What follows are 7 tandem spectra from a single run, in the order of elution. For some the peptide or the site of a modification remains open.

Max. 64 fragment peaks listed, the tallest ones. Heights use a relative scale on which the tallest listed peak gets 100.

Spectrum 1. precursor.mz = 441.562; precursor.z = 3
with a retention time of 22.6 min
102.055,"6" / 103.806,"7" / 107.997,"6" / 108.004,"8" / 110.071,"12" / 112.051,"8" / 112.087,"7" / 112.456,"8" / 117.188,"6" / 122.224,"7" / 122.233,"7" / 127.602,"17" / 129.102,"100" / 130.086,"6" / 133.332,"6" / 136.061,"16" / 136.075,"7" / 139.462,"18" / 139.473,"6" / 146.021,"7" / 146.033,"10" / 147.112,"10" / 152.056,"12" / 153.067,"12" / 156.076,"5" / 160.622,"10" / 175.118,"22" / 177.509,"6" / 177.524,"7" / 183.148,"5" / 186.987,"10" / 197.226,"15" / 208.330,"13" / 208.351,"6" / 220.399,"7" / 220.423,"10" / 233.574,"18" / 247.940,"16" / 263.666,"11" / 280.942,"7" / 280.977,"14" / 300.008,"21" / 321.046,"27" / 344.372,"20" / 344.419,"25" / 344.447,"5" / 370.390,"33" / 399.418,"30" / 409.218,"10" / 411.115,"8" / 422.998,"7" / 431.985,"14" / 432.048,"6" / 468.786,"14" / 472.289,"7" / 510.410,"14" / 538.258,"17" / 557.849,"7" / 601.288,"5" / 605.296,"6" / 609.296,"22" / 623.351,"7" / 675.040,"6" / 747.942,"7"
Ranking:
1. IKDNDKAEYAR (high, 90%)
Calculated mass: 1321.6626 Da
Explained intensity: 12%
Bond coverage: 5 of 10
From protein: Primer terminal protein (3, P03681)
Fragment ions:
102.055,"6" imm E / 103.806,"7" none / 107.997,"6" none / 108.004,"8" none / 110.071,"12" none / 112.051,"8" none / 112.087,"7" imm R-NH3 / 112.456,"8" none / 117.188,"6" none / 122.224,"7" none / 122.233,"7" none / 127.602,"17" none / 129.102,"100" none / 130.086,"6" none / 133.332,"6" none / 136.061,"16" none / 136.075,"7" imm Y / 139.462,"18" none / 139.473,"6" none / 146.021,"7" none / 146.033,"10" none / 147.112,"10" none / 152.056,"12" none / 153.067,"12" none / 156.076,"5" none / 160.622,"10" none / 175.118,"22" y1 / 177.509,"6" none / 177.524,"7" none / 183.148,"5" none / 186.987,"10" none / 197.226,"15" none / 208.330,"13" none / 208.351,"6" none / 220.399,"7" none / 220.423,"10" none / 233.574,"18" none / 247.940,"16" none / 263.666,"11" none / 280.942,"7" none / 280.977,"14" none / 300.008,"21" none / 321.046,"27" none / 344.372,"20" none / 344.419,"25" none / 344.447,"5" none / 370.390,"33" none / 399.418,"30" none / 409.218,"10" y3 / 411.115,"8" none / 422.998,"7" none / 431.985,"14" none / 432.048,"6" none / 468.786,"14" none / 472.289,"7" none / 510.410,"14" none / 538.258,"17" y4 / 557.849,"7" none / 601.288,"5" none / 605.296,"6" y10^2+ / 609.296,"22" y5 / 623.351,"7" none / 675.040,"6" none / 747.942,"7" none

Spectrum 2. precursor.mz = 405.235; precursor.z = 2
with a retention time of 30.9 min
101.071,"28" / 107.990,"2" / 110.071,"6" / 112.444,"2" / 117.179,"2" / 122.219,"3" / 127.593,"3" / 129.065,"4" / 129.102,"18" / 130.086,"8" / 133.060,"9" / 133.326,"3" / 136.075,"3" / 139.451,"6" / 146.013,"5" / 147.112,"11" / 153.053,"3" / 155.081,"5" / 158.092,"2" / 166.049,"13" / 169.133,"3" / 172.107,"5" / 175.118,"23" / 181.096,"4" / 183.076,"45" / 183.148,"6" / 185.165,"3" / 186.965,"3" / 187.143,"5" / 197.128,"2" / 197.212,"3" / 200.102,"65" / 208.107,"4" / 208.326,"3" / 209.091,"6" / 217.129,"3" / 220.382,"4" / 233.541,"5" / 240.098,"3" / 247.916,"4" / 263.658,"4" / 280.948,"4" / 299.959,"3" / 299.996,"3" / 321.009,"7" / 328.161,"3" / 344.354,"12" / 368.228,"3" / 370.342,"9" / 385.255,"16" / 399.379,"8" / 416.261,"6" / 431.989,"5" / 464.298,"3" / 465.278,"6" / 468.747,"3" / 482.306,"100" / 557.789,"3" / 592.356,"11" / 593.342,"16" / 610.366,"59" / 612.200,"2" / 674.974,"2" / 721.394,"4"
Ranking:
1. AQQPPIR (very high, 99%)
Calculated mass: 808.4555 Da
Explained intensity: 60%
Bond coverage: 4 of 6
From protein: Phenylalanine--tRNA ligase alpha subunit (pheS, P67037)
Fragment ions:
101.071,"28" imm Q / 107.990,"2" none / 110.071,"6" none / 112.444,"2" none / 117.179,"2" none / 122.219,"3" none / 127.593,"3" none / 129.065,"4" none / 129.102,"18" none / 130.086,"8" none / 133.060,"9" none / 133.326,"3" none / 136.075,"3" none / 139.451,"6" none / 146.013,"5" none / 147.112,"11" none / 153.053,"3" none / 155.081,"5" none / 158.092,"2" y1-NH3 / 166.049,"13" none / 169.133,"3" none / 172.107,"5" a2 / 175.118,"23" y1 / 181.096,"4" none / 183.076,"45" b2-NH3 / 183.148,"6" none / 185.165,"3" none / 186.965,"3" none / 187.143,"5" none / 197.128,"2" none / 197.212,"3" none / 200.102,"65" b2 / 208.107,"4" none / 208.326,"3" none / 209.091,"6" none / 217.129,"3" none / 220.382,"4" none / 233.541,"5" none / 240.098,"3" none / 247.916,"4" none / 263.658,"4" none / 280.948,"4" none / 299.959,"3" none / 299.996,"3" none / 321.009,"7" none / 328.161,"3" b3 / 344.354,"12" none / 368.228,"3" y3-NH3 / 370.342,"9" none / 385.255,"16" y3 / 399.379,"8" none / 416.261,"6" none / 431.989,"5" none / 464.298,"3" y4-H2O / 465.278,"6" y4-NH3 / 468.747,"3" none / 482.306,"100" y4 / 557.789,"3" none / 592.356,"11" none / 593.342,"16" y5-NH3 / 610.366,"59" y5 / 612.200,"2" none / 674.974,"2" none / 721.394,"4" y6-NH3

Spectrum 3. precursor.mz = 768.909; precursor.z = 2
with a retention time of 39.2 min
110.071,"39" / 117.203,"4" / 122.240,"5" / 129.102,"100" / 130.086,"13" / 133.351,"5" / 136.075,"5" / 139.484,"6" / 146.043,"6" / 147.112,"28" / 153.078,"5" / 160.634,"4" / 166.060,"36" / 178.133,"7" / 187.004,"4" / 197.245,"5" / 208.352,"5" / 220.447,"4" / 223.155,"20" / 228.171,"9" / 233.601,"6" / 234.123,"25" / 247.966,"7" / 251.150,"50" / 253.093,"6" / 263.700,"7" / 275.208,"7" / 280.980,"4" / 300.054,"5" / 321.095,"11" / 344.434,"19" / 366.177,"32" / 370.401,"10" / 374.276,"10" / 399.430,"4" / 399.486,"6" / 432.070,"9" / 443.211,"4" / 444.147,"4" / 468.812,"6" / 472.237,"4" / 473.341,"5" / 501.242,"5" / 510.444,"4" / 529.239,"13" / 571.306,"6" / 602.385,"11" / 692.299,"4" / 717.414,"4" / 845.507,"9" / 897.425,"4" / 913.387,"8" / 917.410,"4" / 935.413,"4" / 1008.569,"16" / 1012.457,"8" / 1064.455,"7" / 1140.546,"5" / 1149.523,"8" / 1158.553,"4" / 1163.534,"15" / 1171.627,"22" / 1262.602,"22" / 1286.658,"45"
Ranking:
1. LHDYYKDEVVKK (very high, 99%)
Calculated mass: 1535.7984 Da
Explained intensity: 66%
Bond coverage: 10 of 11
From protein: Large ribosomal subunit protein uL5 (rplE, P62401)
Fragment ions:
110.071,"39" imm H / 117.203,"4" none / 122.240,"5" none / 129.102,"100" y1-H2O / 130.086,"13" y1-NH3 / 133.351,"5" none / 136.075,"5" imm Y / 139.484,"6" none / 146.043,"6" none / 147.112,"28" y1 / 153.078,"5" none / 160.634,"4" none / 166.060,"36" none / 178.133,"7" none / 187.004,"4" none / 197.245,"5" none / 208.352,"5" none / 220.447,"4" none / 223.155,"20" a2 / 228.171,"9" VK internal / 233.601,"6" none / 234.123,"25" none / 247.966,"7" none / 251.150,"50" b2 / 253.093,"6" HD internal / 263.700,"7" none / 275.208,"7" y2 / 280.980,"4" none / 300.054,"5" none / 321.095,"11" none / 344.434,"19" none / 366.177,"32" b3 / 370.401,"10" none / 374.276,"10" y3 / 399.430,"4" none / 399.486,"6" none / 432.070,"9" none / 443.211,"4" DEVV internal / 444.147,"4" none / 468.812,"6" none / 472.237,"4" KDEV internal / 473.341,"5" y4 / 501.242,"5" a4 / 510.444,"4" none / 529.239,"13" b4 / 571.306,"6" none / 602.385,"11" y5 / 692.299,"4" b5 / 717.414,"4" y6 / 845.507,"9" y7 / 897.425,"4" none / 913.387,"8" none / 917.410,"4" b7-H2O / 935.413,"4" b7 / 1008.569,"16" y8 / 1012.457,"8" none / 1064.455,"7" b8 / 1140.546,"5" none / 1149.523,"8" none / 1158.553,"4" none / 1163.534,"15" b9 / 1171.627,"22" y9 / 1262.602,"22" b10 / 1286.658,"45" y10

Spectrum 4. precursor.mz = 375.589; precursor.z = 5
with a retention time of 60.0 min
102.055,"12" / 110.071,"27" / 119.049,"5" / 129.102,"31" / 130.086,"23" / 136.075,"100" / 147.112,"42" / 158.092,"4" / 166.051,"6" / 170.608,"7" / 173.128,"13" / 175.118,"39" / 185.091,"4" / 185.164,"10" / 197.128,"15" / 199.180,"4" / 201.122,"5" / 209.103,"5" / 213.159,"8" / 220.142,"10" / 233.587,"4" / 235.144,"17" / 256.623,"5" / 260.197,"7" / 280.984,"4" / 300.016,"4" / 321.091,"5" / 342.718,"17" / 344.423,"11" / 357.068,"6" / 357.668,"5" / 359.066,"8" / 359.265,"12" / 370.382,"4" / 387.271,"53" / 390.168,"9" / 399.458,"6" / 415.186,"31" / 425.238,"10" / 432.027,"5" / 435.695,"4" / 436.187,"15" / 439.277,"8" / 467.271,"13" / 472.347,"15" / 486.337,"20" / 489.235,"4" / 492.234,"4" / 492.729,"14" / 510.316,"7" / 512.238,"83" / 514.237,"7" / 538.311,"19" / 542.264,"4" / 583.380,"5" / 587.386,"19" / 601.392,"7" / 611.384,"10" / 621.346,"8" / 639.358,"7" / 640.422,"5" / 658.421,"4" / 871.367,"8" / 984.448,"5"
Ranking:
1. QLAHDGHELVYVPCHR (low, 60%)
Fragment ions:
102.055,"12" imm E / 110.071,"27" imm H / 119.049,"5" none / 129.102,"31" none / 130.086,"23" none / 136.075,"100" imm Y / 147.112,"42" none / 158.092,"4" y1-NH3 / 166.051,"6" none / 170.608,"7" none / 173.128,"13" none / 175.118,"39" y1 / 185.091,"4" none / 185.164,"10" none / 197.128,"15" none / 199.180,"4" none / 201.122,"5" none / 209.103,"5" none / 213.159,"8" none / 220.142,"10" none / 233.587,"4" none / 235.144,"17" none / 256.623,"5" y4^2+ / 260.197,"7" none / 280.984,"4" none / 300.016,"4" none / 321.091,"5" none / 342.718,"17" none / 344.423,"11" none / 357.068,"6" none / 357.668,"5" none / 359.066,"8" none / 359.265,"12" none / 370.382,"4" none / 387.271,"53" none / 390.168,"9" none / 399.458,"6" none / 415.186,"31" y3 / 425.238,"10" none / 432.027,"5" none / 435.695,"4" b8-H2O^2+ / 436.187,"15" b8-NH3^2+ / 439.277,"8" none / 467.271,"13" none / 472.347,"15" none / 486.337,"20" none / 489.235,"4" none / 492.234,"4" b9-H2O^2+ / 492.729,"14" b9-NH3^2+ / 510.316,"7" none / 512.238,"83" y4 / 514.237,"7" none / 538.311,"19" none / 542.264,"4" b10-NH3^2+ / 583.380,"5" none / 587.386,"19" none / 601.392,"7" none / 611.384,"10" none / 621.346,"8" none / 639.358,"7" none / 640.422,"5" none / 658.421,"4" none / 871.367,"8" b8-NH3 / 984.448,"5" b9-NH3
Another precursor seems to contribute: GRGPVATVLVR [z=3] - y3 387.271, b5 467.271, y4 486.337, b6 538.311, y5 587.386, b7 639.358, y6 658.421

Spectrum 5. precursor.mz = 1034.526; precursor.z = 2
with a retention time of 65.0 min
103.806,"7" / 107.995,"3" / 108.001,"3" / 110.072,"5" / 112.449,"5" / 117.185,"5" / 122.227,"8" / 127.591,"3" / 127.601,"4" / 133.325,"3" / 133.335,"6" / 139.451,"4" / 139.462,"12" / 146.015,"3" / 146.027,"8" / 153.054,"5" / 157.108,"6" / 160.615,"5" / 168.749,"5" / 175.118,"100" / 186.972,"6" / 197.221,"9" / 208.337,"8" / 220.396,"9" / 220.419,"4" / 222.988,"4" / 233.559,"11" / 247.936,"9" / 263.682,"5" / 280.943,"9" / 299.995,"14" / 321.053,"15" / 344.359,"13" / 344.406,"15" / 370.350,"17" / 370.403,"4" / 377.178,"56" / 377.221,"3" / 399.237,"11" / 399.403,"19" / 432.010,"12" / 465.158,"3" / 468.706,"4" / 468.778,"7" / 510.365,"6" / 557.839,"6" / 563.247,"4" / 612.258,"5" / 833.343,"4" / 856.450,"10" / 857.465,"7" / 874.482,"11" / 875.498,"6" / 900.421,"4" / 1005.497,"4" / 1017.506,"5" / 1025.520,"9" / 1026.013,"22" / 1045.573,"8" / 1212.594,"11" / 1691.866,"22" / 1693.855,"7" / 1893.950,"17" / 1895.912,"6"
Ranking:
1. RIEAVTGEGAIATVHADSDR (high, 90%)
Calculated mass: 2067.0345 Da
Explained intensity: 43%
Bond coverage: 6 of 19
From protein: Alanine--tRNA ligase (alaS, P00957)
Fragment ions:
103.806,"7" none / 107.995,"3" none / 108.001,"3" none / 110.072,"5" imm H / 112.449,"5" none / 117.185,"5" none / 122.227,"8" none / 127.591,"3" none / 127.601,"4" none / 133.325,"3" none / 133.335,"6" none / 139.451,"4" none / 139.462,"12" none / 146.015,"3" none / 146.027,"8" none / 153.054,"5" none / 157.108,"6" y1-H2O / 160.615,"5" none / 168.749,"5" none / 175.118,"100" y1 / 186.972,"6" none / 197.221,"9" none / 208.337,"8" none / 220.396,"9" none / 220.419,"4" none / 222.988,"4" none / 233.559,"11" none / 247.936,"9" none / 263.682,"5" none / 280.943,"9" none / 299.995,"14" none / 321.053,"15" none / 344.359,"13" none / 344.406,"15" none / 370.350,"17" none / 370.403,"4" none / 377.178,"56" y3 / 377.221,"3" none / 399.237,"11" b3 / 399.403,"19" none / 432.010,"12" none / 465.158,"3" none / 468.706,"4" none / 468.778,"7" none / 510.365,"6" none / 557.839,"6" none / 563.247,"4" y5 / 612.258,"5" none / 833.343,"4" none / 856.450,"10" b8 / 857.465,"7" none / 874.482,"11" none / 875.498,"6" none / 900.421,"4" y8 / 1005.497,"4" none / 1017.506,"5" none / 1025.520,"9" precursor-H2O^2+ / 1026.013,"22" precursor-NH3^2+ / 1045.573,"8" none / 1212.594,"11" y12 / 1691.866,"22" b17 / 1693.855,"7" none / 1893.950,"17" b19 / 1895.912,"6" none

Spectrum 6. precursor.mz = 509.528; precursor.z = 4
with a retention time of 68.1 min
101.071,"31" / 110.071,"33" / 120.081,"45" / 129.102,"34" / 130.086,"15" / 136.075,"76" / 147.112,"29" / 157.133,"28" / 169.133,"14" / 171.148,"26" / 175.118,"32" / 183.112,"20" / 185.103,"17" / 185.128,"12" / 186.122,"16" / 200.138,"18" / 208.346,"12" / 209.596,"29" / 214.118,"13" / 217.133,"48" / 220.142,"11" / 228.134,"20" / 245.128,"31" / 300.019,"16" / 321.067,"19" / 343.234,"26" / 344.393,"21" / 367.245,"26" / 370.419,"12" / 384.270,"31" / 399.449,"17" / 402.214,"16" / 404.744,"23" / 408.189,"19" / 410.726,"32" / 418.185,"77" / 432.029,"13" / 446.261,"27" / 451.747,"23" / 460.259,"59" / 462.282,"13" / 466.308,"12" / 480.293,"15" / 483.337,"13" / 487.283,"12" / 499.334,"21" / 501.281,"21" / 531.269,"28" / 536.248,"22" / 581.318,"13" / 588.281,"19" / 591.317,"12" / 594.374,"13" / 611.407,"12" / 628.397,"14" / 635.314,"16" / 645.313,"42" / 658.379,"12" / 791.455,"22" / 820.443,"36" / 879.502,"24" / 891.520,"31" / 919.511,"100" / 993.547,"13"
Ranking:
1. RNM[Oxidation]INVALNNGTLQHPVK (high, 90%)
Calculated mass: 2034.0793 Da
Explained intensity: 27%
Bond coverage: 8 of 17
From protein: Small ribosomal subunit protein uS5 (rpsE, P0A7W3)
Fragment ions:
101.071,"31" imm Q / 110.071,"33" imm H / 120.081,"45" none / 129.102,"34" y1-H2O / 130.086,"15" y1-NH3 / 136.075,"76" none / 147.112,"29" y1 / 157.133,"28" none / 169.133,"14" none / 171.148,"26" none / 175.118,"32" none / 183.112,"20" none / 185.103,"17" none / 185.128,"12" none / 186.122,"16" none / 200.138,"18" none / 208.346,"12" none / 209.596,"29" b3^2+ / 214.118,"13" none / 217.133,"48" none / 220.142,"11" none / 228.134,"20" none / 245.128,"31" none / 300.019,"16" none / 321.067,"19" none / 343.234,"26" y3 / 344.393,"21" none / 367.245,"26" none / 370.419,"12" none / 384.270,"31" none / 399.449,"17" none / 402.214,"16" none / 404.744,"23" none / 408.189,"19" none / 410.726,"32" none / 418.185,"77" b3 / 432.029,"13" none / 446.261,"27" none / 451.747,"23" none / 460.259,"59" none / 462.282,"13" y4-H2O / 466.308,"12" none / 480.293,"15" y4 / 483.337,"13" none / 487.283,"12" none / 499.334,"21" none / 501.281,"21" none / 531.269,"28" b4 / 536.248,"22" none / 581.318,"13" b5-CH4SO / 588.281,"19" none / 591.317,"12" y5-NH3 / 594.374,"13" none / 611.407,"12" none / 628.397,"14" none / 635.314,"16" none / 645.313,"42" b5 / 658.379,"12" none / 791.455,"22" none / 820.443,"36" none / 879.502,"24" y8 / 891.520,"31" none / 919.511,"100" none / 993.547,"13" y9

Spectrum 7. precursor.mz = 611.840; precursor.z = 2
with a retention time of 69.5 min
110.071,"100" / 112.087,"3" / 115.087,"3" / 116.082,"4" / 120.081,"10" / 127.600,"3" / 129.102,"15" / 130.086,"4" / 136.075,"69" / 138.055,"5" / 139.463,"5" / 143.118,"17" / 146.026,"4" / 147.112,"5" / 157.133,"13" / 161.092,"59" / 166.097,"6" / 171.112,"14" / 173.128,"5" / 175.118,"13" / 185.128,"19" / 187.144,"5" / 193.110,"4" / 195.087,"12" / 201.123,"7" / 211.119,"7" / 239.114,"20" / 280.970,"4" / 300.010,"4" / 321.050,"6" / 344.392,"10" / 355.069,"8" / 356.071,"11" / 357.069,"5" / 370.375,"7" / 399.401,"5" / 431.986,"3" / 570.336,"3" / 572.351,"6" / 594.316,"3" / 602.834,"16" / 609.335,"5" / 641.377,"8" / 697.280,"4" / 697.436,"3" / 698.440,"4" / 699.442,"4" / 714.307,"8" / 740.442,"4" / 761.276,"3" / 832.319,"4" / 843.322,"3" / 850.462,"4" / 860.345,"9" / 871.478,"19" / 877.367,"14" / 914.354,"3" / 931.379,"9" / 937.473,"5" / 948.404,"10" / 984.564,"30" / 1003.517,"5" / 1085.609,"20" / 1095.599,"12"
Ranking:
1. HTIMVANLAPR (very high, 99%)
Calculated mass: 1221.6652 Da
Explained intensity: 34%
Bond coverage: 7 of 10
From protein: Methionine--tRNA ligase (metG, Q8X7E7)
Fragment ions:
110.071,"100" imm H / 112.087,"3" imm R-NH3 / 115.087,"3" none / 116.082,"4" none / 120.081,"10" none / 127.600,"3" none / 129.102,"15" none / 130.086,"4" none / 136.075,"69" none / 138.055,"5" none / 139.463,"5" none / 143.118,"17" none / 146.026,"4" none / 147.112,"5" none / 157.133,"13" none / 161.092,"59" none / 166.097,"6" none / 171.112,"14" none / 173.128,"5" none / 175.118,"13" y1 / 185.128,"19" none / 187.144,"5" none / 193.110,"4" none / 195.087,"12" none / 201.123,"7" none / 211.119,"7" a2 / 239.114,"20" b2 / 280.970,"4" none / 300.010,"4" none / 321.050,"6" none / 344.392,"10" none / 355.069,"8" none / 356.071,"11" none / 357.069,"5" none / 370.375,"7" none / 399.401,"5" none / 431.986,"3" none / 570.336,"3" y5 / 572.351,"6" none / 594.316,"3" none / 602.834,"16" precursor-H2O^2+ / 609.335,"5" none / 641.377,"8" y6 / 697.280,"4" none / 697.436,"3" none / 698.440,"4" none / 699.442,"4" none / 714.307,"8" none / 740.442,"4" y7 / 761.276,"3" none / 832.319,"4" none / 843.322,"3" none / 850.462,"4" none / 860.345,"9" none / 871.478,"19" y8 / 877.367,"14" none / 914.354,"3" none / 931.379,"9" none / 937.473,"5" none / 948.404,"10" none / 984.564,"30" y9 / 1003.517,"5" none / 1085.609,"20" y10 / 1095.599,"12" none

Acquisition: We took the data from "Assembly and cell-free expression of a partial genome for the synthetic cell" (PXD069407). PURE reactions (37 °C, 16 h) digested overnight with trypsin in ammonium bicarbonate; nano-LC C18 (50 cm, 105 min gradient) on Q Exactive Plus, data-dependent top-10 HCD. Protein cleavage by trypsin.